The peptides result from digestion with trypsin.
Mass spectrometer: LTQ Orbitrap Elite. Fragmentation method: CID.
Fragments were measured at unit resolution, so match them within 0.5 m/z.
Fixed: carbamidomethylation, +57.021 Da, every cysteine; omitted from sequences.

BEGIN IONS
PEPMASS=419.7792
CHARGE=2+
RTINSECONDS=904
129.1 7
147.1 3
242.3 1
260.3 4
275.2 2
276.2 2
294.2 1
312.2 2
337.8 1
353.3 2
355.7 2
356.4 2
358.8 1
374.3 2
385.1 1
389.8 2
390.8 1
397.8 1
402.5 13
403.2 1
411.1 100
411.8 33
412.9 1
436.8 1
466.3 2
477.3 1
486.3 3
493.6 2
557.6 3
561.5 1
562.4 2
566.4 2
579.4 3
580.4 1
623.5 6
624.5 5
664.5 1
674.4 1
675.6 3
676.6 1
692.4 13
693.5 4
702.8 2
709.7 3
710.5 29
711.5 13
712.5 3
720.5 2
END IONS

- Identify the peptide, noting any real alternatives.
  KSHILLK
Confidence: confident

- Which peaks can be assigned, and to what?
  129.1	y1-H2O
147.1	y1
260.3	y2
411.1	precursor-H2O++
486.3	y4
562.4	b5-NH3
579.4	b5
580.4	b5 13C
623.5	y5
675.6	b6-NH3
676.6	b6-NH3 13C
692.4	b6
710.5	y6
711.5	y6 13C

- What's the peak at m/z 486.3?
  m/z 486.3 is labelled y4, which refers to the last 4 residues (ILLK), charge 1+.

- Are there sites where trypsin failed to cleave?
  Number missed: 1, directly after K1.

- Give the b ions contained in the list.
  b5 and b6.